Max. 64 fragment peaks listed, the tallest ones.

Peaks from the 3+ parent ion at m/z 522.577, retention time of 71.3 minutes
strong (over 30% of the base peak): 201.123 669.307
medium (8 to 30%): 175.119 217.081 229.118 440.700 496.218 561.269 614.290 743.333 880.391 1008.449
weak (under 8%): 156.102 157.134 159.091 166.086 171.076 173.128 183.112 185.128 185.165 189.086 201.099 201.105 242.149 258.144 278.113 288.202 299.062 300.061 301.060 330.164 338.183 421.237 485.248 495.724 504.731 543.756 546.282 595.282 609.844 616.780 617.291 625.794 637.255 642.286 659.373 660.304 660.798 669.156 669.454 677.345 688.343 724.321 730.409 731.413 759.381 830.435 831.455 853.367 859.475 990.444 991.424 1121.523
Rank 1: DISELQHEEFYR
Confidence in the match: high, 99%
Modifications: none; Calculated mass: 1564.7158 Da; Matched intensity: 78%; Backbone bonds with an ion: 10 of 11; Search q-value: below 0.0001; Protein: Heat shock protein 75 kDa, mitochondrial (Trap1, G3I027); Protein positions: 307-318; Species: Cricetulus griseus; Precursor neutral mass: 1564.709 Da; Order not shown by the fragments: D1-I2
Fragment assignments: 175.119 y1, 189.086 internal SE-CO, 201.123 a2, 217.081 internal SE, 229.118 b2, 242.149 internal LQ, 330.164 internal ISE, 338.183 y2, 440.700 y6++, 485.248 y3, 495.724 y7-H2O++, 496.218 y7-NH3++, 504.731 y7++, 561.269 y8++, 614.290 y4, 616.780 y9-H2O++, 625.794 y9++, 660.304 y10-H2O++, 660.798 y10-NH3++, 669.307 y10++, 743.333 y5, 880.391 y6, 990.444 y7-H2O, 991.424 y7-NH3, 1008.449 y7, 1121.523 y8

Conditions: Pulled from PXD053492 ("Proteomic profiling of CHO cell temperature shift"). Sample: Cricetulus griseus. Experimental condition: strain: CHO-K1 (monoclonal antibody producing); material: cells; medium: SFM-II; treatment: temperature shift to 31 °C. The peptides come from proteins digested with trypsin. Note that the data were acquired on Orbitrap Eclipse with HCD fragmentation.